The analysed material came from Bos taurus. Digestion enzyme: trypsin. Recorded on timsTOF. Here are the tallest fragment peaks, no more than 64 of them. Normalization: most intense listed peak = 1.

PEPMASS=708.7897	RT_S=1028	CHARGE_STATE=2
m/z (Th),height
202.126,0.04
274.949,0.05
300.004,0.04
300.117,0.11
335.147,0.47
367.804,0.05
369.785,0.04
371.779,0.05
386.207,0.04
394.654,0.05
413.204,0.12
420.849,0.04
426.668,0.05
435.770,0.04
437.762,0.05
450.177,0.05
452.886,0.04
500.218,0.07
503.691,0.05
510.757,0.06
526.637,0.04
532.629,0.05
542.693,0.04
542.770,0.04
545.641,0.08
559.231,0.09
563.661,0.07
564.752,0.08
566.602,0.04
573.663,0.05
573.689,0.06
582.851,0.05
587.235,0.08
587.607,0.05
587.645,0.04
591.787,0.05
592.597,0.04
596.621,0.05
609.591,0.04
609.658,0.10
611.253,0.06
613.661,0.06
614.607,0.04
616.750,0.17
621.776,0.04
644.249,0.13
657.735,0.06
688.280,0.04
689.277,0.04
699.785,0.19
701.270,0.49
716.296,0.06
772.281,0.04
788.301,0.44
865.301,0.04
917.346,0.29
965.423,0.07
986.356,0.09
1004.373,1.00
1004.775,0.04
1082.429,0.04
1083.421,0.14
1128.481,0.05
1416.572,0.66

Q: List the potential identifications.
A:
1. (ac)-AADISESGGHDC(cam)R (99%)

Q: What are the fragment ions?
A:
1004.373  y9
1416.572  parent
701.270  y6
335.147  y2
788.301  y7
917.346  y8
699.785  parent-18^2+
616.750  y11^2+
644.249  y5
413.204  b4
300.117  b3
559.231  y10^2+
986.356  y9-18
587.235  y4
716.296  b7
611.253  b6-18
394.654  y7^2+
450.177  y3
1082.429  b11

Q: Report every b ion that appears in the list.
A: b3, b4, b7 and b11.

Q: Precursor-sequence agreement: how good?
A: A theoretical m/z of 708.7941 puts the error at -6.1 ppm.

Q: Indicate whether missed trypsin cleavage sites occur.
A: Zero missed sites.